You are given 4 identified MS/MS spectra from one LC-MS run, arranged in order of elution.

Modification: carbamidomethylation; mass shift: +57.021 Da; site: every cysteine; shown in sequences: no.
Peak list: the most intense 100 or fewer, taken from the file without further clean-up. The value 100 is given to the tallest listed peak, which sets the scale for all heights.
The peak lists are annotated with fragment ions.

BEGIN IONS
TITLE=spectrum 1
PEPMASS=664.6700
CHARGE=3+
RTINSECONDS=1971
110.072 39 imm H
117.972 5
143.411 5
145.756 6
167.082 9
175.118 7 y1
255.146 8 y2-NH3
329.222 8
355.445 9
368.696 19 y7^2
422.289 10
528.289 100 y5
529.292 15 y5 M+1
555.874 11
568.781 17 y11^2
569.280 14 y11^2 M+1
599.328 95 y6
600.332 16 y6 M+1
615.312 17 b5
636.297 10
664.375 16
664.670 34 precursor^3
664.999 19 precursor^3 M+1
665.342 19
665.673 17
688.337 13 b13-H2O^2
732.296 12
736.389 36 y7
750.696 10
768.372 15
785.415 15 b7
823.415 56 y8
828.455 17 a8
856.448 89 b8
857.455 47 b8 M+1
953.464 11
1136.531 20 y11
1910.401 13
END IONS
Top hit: REESLLGAPSESHAGAQPR (prob. 90%)
Elemental formula: C82H134N28O30 | Source protein: Ras association domain-containing protein 7 (RASSF7, Q02833)

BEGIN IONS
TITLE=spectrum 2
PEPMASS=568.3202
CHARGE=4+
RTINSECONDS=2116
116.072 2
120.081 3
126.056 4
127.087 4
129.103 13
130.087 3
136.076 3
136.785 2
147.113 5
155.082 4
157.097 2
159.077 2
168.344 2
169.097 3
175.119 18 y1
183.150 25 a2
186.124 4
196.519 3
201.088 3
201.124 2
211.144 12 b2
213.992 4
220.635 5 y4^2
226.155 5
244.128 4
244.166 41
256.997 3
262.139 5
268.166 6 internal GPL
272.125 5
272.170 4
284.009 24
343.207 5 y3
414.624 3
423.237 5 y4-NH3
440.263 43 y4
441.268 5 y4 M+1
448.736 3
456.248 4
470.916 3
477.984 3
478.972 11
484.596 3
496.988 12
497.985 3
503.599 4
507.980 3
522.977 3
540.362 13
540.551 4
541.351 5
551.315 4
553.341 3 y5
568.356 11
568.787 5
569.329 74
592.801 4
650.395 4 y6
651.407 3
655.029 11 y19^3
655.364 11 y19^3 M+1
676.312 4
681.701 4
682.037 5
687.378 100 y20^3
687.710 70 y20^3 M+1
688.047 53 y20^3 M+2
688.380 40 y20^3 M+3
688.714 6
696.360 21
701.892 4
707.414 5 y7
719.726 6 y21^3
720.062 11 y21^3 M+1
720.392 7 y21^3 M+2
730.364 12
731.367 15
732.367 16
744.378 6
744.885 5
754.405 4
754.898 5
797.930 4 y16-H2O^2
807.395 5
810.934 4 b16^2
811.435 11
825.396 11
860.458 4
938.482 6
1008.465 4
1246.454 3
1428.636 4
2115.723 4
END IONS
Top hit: LPPPPRPDRGPPGTQGPLPPAR (prob. 90%)
Elemental formula: C102H164N32O27 | Source protein: Ras association domain-containing protein 7 (RASSF7, Q02833)

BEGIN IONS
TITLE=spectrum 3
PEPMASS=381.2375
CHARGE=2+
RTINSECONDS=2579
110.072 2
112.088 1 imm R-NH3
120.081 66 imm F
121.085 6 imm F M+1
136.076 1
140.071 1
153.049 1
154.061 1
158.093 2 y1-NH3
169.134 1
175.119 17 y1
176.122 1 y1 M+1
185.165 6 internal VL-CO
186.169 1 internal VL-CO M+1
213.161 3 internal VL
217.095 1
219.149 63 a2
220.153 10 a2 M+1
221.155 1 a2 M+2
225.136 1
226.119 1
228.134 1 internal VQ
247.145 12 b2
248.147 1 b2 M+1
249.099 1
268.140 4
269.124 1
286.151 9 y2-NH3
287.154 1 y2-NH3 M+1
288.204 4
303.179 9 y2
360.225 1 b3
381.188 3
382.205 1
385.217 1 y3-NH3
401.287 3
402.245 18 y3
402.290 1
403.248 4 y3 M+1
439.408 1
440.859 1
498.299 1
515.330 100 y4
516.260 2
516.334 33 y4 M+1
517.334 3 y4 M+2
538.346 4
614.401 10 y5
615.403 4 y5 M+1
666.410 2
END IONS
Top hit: FVLVQR (prob. 99%)
Elemental formula: C36H60N10O8

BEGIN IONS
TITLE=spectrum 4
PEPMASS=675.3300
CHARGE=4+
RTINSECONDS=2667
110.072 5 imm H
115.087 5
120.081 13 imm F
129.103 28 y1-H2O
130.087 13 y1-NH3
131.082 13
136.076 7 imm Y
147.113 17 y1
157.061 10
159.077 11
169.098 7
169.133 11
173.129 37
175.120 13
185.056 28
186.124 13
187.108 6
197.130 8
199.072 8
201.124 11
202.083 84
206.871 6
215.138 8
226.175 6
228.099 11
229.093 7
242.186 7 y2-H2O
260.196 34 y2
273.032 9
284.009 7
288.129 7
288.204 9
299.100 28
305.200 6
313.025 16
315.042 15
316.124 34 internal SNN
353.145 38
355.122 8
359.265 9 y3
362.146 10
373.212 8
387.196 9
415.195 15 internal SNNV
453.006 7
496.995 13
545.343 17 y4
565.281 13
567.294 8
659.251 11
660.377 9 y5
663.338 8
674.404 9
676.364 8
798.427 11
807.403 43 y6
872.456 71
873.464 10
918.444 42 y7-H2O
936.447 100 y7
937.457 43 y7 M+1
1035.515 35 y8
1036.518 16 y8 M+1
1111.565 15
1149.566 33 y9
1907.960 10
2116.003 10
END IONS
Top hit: TMGHRYVEVFKSNNVEM(ox)DWVLK (prob. 90%)
Elemental formula: C120H184N32O35S2 | Source protein: Heterogeneous nuclear ribonucleoprotein H (HNRNPH1, P31943)

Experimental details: The sample under study is from Homo sapiens. Precursor fragmentation: HCD.